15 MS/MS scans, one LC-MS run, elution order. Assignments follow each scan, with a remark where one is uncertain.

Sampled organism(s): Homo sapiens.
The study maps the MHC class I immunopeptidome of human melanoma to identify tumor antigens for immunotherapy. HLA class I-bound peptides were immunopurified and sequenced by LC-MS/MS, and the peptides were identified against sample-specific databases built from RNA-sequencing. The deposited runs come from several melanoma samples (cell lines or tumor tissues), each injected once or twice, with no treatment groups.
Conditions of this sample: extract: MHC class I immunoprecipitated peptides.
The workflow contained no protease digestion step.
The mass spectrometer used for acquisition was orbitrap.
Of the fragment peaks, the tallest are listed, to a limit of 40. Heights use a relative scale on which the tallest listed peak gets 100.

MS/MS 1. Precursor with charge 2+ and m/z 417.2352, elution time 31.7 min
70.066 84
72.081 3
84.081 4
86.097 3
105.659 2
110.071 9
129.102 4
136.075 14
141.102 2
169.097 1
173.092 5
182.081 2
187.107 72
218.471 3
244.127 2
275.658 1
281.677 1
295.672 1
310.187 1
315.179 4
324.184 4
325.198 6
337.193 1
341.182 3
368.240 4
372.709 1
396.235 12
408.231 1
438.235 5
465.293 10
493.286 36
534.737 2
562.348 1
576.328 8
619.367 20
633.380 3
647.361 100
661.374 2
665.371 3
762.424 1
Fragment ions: 187.107 is y2, 244.127 is y3, 341.182 is y4, 438.235 is y5, 665.371 is y7, 762.424 is y8, 169.097 is b2, 325.198 is b3, 396.235 is b4, 493.286 is b5, 295.672 is b6(2+), 647.361 is b7, 324.184 is b7(2+), 372.709 is b8(2+), 315.179 is b7-H2O(2+), 141.102 is a2, 368.240 is a4, 465.293 is a5, 619.367 is a7, 408.231 is p-H2O(2+), 576.328 is internal-PRAPPG, 70.066 is immonium P
Plausible peptides:
1. APRAPPGPA	0.98
Elemental formula: C37H60N12O10

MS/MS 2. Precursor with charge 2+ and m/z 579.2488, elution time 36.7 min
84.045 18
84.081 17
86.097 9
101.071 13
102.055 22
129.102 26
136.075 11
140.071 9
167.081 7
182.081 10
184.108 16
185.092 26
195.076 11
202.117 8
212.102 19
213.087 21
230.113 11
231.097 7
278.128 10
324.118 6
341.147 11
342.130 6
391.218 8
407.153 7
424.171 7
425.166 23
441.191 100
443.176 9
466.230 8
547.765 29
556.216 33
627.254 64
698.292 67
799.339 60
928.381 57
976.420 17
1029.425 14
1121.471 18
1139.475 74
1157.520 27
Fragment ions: 182.081 is y1, 441.191 is y3, 556.216 is y4, 627.254 is y5, 698.292 is y6, 799.339 is y7, 928.381 is y8, 1029.425 is y9, 230.113 is b2, 976.420 is b9, 212.102 is b2-H2O, 213.087 is b2-NH3, 341.147 is b3-H2O, 342.130 is b3-NH3, 443.176 is b4-NH3, 101.071 is a1, 202.117 is a2, 231.097 is internal-TE, 84.045 is immonium E-H2O, 102.055 is immonium E, 136.075 is immonium Y
Plausible peptides:
1. QTETAADCRY	0.99
Elemental formula: C46H72N14O19S

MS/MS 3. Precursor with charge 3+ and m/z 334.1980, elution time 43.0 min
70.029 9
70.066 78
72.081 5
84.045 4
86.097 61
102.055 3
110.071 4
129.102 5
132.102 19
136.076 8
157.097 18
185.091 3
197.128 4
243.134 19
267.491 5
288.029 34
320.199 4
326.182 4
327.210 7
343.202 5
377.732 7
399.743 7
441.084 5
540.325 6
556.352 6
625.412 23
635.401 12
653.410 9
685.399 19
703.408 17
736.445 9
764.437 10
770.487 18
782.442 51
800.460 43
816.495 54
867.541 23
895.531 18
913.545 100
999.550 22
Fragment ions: 800.460 is y7, 267.491 is y7(3+), 913.545 is y8, 556.352 is b5, 770.487 is b7, 867.541 is b8, 895.531 is y8-H2O, 320.199 is b6-H2O(2+), 70.066 is immonium P, 86.097 is immonium L/I
Plausible peptides:
1. SLKARTLPD	0.75
2. something else	0.25

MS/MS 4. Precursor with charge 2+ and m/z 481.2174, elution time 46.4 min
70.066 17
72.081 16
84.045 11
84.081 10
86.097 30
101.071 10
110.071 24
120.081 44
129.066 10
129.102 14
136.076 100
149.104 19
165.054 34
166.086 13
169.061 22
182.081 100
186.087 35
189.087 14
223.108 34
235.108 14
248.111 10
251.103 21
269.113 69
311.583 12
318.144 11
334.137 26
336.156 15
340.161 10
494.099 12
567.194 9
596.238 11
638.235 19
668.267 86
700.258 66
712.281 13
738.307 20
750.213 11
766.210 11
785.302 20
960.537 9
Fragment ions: 182.081 is y1, 269.113 is y2, 186.087 is b2, 251.103 is y2-H2O, 169.061 is b2-NH3, 340.161 is b4-H2O, 318.144 is internal-TAY-H2O, 336.156 is internal-TAY, 84.045 is immonium Q-NH3, 101.071 is immonium Q, 136.076 is immonium Y
Plausible peptides:
1. GQTAYATSY	0.75
2. something else	0.25

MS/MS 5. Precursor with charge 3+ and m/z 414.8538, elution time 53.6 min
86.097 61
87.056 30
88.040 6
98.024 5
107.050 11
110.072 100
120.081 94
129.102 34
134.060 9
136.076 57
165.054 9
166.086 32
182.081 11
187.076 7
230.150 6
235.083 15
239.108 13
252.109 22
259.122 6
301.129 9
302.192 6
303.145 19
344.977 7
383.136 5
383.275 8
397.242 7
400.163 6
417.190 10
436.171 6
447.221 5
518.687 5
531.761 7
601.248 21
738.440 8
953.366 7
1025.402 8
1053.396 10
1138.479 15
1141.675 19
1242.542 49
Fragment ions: -
Plausible peptides: unidentified

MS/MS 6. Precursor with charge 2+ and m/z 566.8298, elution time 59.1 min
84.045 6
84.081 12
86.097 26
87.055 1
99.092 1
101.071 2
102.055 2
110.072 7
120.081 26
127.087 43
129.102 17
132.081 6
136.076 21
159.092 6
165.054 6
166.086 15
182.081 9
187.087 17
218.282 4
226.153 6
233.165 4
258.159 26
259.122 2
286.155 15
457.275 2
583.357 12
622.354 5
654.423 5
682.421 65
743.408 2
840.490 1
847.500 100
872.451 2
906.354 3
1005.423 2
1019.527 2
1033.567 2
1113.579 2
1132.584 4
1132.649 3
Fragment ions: 166.086 is y1, 622.354 is y6, 847.500 is y8, 286.155 is b2, 258.159 is a2, 1132.649 is p, 583.357 is internal-PKKGTA, 84.081 is immonium K-NH3, 120.081 is immonium F, 159.092 is immonium W
Plausible peptides:
1. VWPKKGTAVF	0.75
2. something else	0.25

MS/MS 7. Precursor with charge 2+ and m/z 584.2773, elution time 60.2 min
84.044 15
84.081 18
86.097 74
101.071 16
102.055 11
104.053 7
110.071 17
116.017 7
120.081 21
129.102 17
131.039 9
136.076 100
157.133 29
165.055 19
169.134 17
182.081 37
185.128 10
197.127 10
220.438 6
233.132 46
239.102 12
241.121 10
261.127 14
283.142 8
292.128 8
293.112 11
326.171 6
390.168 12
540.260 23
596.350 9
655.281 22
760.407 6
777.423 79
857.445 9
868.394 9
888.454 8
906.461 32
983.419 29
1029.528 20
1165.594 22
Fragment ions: 182.081 is y1, 540.260 is y4, 655.281 is y5, 868.394 is y7, 983.419 is y8, 185.128 is b2, 157.133 is a2, 86.097 is immonium L/I, 104.053 is immonium M, 136.076 is immonium Y
Plausible peptides:
1. ALDNVDARMY	0.99
Elemental formula: C49H78N14O17S

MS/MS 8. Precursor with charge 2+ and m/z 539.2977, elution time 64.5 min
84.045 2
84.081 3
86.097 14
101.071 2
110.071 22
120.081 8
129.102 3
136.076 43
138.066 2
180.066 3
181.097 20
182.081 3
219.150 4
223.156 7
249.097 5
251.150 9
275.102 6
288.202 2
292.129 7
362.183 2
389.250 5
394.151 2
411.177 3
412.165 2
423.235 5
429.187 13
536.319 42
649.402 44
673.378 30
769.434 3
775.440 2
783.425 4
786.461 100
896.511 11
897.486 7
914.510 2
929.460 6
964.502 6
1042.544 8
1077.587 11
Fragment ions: 288.202 is y2, 389.250 is y3, 536.319 is y4, 649.402 is y5, 786.461 is y6, 292.129 is b2, 429.187 is b3, 769.434 is y6-NH3, 896.511 is y7-H2O, 897.486 is y7-NH3, 275.102 is b2-NH3, 411.177 is b3-H2O, 412.165 is b3-NH3, 929.460 is b7-NH3, 1077.587 is p, 223.156 is internal-HL-CO, 251.150 is internal-HL, 84.045 is immonium Q-NH3, 86.097 is immonium L/I, 101.071 is immonium Q, 110.071 is immonium H, 120.081 is immonium F, 136.076 is immonium Y
Plausible peptides:
1. YQHLFTRI	0.99
Elemental formula: C51H76N14O12

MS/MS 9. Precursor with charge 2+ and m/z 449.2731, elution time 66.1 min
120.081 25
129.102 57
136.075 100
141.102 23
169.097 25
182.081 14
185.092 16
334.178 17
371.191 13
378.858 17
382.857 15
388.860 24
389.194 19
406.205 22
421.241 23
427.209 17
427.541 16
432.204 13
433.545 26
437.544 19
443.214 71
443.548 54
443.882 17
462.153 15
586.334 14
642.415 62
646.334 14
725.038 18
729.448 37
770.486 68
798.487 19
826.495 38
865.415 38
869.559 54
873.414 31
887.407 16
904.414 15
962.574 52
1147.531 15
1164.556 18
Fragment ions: 642.415 is y6, 729.448 is y7, 826.495 is y8, 169.097 is b2, 141.102 is a2
Plausible peptides:
1. APSPTALKL	0.60
2. something else	0.40

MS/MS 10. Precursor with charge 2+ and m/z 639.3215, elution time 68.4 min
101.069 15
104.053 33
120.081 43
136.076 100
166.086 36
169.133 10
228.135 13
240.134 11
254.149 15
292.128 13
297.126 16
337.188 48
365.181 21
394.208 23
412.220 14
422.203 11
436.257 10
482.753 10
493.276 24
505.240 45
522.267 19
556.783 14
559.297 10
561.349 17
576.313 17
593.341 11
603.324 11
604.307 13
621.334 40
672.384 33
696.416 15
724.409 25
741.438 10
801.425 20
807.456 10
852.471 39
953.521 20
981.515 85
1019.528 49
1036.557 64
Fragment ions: 166.086 is y1, 297.126 is y2, 561.349 is b4, 724.409 is b5, 852.471 is b6, 981.515 is b7, 556.783 is b8(2+), 696.416 is a5, 953.521 is a7, 292.128 is internal-YQ, 101.069 is immonium Q, 104.053 is immonium M, 120.081 is immonium F, 136.076 is immonium Y
Plausible peptides:
1. RYKLYQEMF	0.99
Elemental formula: C60H88N14O15S

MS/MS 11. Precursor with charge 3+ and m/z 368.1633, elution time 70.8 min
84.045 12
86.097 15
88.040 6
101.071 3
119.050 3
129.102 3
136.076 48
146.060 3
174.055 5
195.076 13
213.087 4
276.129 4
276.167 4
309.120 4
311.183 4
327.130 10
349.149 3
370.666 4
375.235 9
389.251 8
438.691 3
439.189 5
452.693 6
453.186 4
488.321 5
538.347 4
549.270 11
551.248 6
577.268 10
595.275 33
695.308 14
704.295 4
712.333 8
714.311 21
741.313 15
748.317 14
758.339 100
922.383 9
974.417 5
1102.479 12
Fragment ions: -
Plausible peptides: not identified

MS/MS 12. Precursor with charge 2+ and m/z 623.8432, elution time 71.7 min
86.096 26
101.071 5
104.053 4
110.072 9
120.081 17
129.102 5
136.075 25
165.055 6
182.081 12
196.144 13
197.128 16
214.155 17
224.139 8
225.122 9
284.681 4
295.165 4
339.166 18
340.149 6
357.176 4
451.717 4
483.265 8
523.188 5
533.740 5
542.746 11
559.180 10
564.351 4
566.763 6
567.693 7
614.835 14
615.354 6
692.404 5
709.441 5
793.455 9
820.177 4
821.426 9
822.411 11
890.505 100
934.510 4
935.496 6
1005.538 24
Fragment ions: 182.081 is y1, 295.165 is y2, 564.351 is y4, 692.404 is y5, 793.455 is y6, 890.505 is y7, 1005.538 is y8, 357.176 is b3, 224.139 is b2-H2O, 225.122 is b2-NH3, 339.166 is b3-H2O, 340.149 is b3-NH3, 821.426 is b7-H2O, 822.411 is b7-NH3, 934.510 is b8-H2O, 935.496 is b8-NH3, 101.071 is a1, 214.155 is a2, 614.835 is p-H2O(2+), 483.265 is internal-PTQR, 86.096 is immonium L/I, 136.075 is immonium Y
Plausible peptides:
1. QLDPTQRILY	0.99
Elemental formula: C56H91N15O17

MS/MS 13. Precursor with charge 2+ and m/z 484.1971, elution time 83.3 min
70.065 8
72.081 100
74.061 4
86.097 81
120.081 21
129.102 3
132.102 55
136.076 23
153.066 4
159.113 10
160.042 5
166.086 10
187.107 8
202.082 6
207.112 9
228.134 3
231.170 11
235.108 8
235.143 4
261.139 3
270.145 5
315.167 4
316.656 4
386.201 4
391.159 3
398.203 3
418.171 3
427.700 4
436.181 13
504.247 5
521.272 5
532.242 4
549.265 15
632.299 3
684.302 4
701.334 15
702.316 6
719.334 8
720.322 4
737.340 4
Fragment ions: -
Plausible peptides: unknown

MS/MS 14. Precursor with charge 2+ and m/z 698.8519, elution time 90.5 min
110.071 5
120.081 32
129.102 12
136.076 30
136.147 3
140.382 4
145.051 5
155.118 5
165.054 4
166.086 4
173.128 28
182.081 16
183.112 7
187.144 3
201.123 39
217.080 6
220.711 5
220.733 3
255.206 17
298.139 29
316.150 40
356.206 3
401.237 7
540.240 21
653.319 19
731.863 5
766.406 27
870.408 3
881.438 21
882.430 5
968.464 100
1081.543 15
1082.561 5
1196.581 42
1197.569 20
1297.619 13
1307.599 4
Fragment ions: 182.081 is y1, 540.240 is y4, 653.319 is y5, 766.406 is y6, 881.438 is y7, 968.464 is y8, 1081.543 is y9, 1196.581 is y10, 1297.619 is y11, 201.123 is b2, 316.150 is b3, 183.112 is b2-H2O, 298.139 is b3-H2O, 173.128 is a2, 217.080 is internal-TD, 136.076 is immonium Y
Plausible peptides:
1. VTDISDLIRDSY	0.99
Elemental formula: C60H97N15O23

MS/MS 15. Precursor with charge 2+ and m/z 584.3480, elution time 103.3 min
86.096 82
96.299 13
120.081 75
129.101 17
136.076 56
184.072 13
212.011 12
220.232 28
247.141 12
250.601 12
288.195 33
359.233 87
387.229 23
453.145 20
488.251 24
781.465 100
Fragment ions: -
Plausible peptides: no confident match